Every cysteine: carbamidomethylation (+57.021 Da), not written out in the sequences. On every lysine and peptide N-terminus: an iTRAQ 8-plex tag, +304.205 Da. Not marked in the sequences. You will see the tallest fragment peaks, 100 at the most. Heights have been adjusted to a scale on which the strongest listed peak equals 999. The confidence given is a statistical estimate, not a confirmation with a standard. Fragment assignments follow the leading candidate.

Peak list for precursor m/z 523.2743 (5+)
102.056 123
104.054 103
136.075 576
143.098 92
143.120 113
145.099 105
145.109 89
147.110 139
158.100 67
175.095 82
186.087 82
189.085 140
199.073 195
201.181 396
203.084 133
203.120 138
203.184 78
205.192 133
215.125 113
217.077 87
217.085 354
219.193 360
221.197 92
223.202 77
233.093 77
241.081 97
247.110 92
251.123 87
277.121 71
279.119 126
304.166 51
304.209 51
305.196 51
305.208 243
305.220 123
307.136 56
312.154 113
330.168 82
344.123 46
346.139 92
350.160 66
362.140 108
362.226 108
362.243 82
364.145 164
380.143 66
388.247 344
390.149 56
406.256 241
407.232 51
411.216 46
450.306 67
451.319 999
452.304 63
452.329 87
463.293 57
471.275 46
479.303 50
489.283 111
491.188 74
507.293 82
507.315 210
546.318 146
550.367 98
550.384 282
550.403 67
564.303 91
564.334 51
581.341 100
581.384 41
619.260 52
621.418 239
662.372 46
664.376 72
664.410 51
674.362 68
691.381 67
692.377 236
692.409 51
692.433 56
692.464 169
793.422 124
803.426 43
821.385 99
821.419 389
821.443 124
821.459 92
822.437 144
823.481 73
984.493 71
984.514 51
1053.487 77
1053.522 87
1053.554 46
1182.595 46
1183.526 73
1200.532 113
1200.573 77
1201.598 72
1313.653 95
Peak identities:
451.319 y1
550.384 y2
621.418 y3
692.464 y4
823.481 y5
1053.554 y16++
406.256 b1
507.315 b2
564.334 b3
692.377 b4
821.419 b5
984.493 b6
1200.573 b8
1313.653 b9
489.283 b2-H2O
546.318 b3-H2O
674.362 b4-H2O
803.426 b5-H2O
1053.522 b7-H2O
1182.595 b8-H2O
1183.526 b8-NH3
479.303 a2
312.154 int(SEL-H2O)
330.168 int(SEL)
346.139 int(SEF-H2O)
362.140 int(EYS-H2O)
364.145 int(SEF)
380.143 int(EYS)
102.056 imm. E
104.054 imm. M
136.075 imm. Y
305.208 cleaved tag
452.329 y1 iso1
Leading candidate: TTGQEYSELLSEFMAAVK [99%]
Modifications: only the fixed ones; Monoisotopic mass: 2611.3665 Da; Bond coverage: 13 of 17; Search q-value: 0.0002; Protein: Malic enzyme (Ahy_B05g074743, A0A444YZP5); Residues: 201-218; Species: Arachis hypogaea; Measured neutral mass: 2611.335 Da

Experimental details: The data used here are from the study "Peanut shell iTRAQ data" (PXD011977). The sample was sourced from Arachis hypogaea. Sample conditions: run type: fraction series; material: shell; extract: high-pH reversed-phase peptide fraction; itraq channels: mixed treatment conditions. The enzyme used for digestion was trypsin. Acquisition was done on TripleTOF 5600.